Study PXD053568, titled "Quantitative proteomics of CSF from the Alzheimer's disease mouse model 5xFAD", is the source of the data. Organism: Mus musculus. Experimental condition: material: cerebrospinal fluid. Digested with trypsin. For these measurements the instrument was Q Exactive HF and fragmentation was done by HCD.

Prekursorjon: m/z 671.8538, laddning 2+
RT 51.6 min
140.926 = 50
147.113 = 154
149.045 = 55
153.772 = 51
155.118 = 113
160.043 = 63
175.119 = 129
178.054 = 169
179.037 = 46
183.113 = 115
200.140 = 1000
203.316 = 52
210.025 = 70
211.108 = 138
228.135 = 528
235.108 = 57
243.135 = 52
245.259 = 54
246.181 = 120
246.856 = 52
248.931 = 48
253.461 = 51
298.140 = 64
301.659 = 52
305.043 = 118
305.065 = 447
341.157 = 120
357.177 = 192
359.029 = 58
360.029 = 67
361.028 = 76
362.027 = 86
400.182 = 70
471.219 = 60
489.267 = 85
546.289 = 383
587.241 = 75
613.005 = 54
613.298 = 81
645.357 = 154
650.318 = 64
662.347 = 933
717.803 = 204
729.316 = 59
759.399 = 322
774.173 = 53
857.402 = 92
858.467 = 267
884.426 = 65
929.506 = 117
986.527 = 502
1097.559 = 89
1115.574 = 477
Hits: {"NLEGAVNVGGADVK": 0.99}
Mods: none
Backbone bonds with an ion: 10 of 13
Protein match: Receptor-type tyrosine-protein phosphatase-like N (Ptprn, Q60673)
Residues: 373-386
Species: Mus musculus
Fragment assignments:
147.113	y1
200.140	a2
211.108	b2-NH3
228.135	b2
243.135	int. LE
246.181	y2
357.177	b3
489.267	y5
546.289	y6
645.357	y7
759.399	y8
858.467	y9
929.506	y10
986.527	y11
1097.559	y12-H2O
1115.574	y12